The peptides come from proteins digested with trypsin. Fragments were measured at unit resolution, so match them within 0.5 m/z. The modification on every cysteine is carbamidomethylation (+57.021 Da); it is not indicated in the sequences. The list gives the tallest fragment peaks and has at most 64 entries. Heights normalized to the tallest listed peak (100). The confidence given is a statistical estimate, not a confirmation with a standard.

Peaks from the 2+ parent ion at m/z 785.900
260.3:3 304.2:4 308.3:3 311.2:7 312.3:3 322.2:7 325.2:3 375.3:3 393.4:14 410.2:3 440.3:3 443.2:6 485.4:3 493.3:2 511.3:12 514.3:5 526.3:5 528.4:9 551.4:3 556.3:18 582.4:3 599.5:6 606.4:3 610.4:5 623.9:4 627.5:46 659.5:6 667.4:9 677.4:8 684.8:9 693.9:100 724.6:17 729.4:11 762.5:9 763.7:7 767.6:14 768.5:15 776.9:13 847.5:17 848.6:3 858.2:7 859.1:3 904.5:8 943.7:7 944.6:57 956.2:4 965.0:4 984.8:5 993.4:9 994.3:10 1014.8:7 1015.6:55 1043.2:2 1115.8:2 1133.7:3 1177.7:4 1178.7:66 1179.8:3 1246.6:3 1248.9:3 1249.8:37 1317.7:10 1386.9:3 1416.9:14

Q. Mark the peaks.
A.
m/z 325.2: y3
m/z 667.4: y6
m/z 724.6: y7
m/z 944.6: y9
m/z 1015.6: y10
m/z 1178.7: y11
m/z 1249.8: y12
m/z 1386.9: y13
m/z 693.9: y13^2+
m/z 729.4: y14^2+
m/z 322.2: b3
m/z 393.4: b4
m/z 556.3: b5
m/z 627.5: b6
m/z 847.5: b8
m/z 904.5: b9
m/z 1115.8: b11
m/z 1246.6: b12
m/z 1317.7: b13
m/z 1416.9: b14
m/z 308.3: y3-NH3
m/z 375.3: b4-H2O
m/z 610.4: b6-NH3
m/z 528.4: a5
m/z 599.5: a6
m/z 762.5: a7
m/z 776.9: prec-H2O^2+
m/z 848.6: b8 13C
m/z 1179.8: y11 13C

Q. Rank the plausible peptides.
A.
#1 IAHAYAYGGPNMAVK[+8.0142] - secure, 99%

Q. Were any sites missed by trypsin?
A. Count: 0.

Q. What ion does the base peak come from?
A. The peak at m/z 693.9 belongs to y13^2+, i.e. the last 13 residues (HAYAYGGPNMAVK), charge 2+.

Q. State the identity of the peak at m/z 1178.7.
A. m/z: 1178.7 | Ion: y11 | Description: the last 11 residues (YAYGGPNMAVK), charge 1+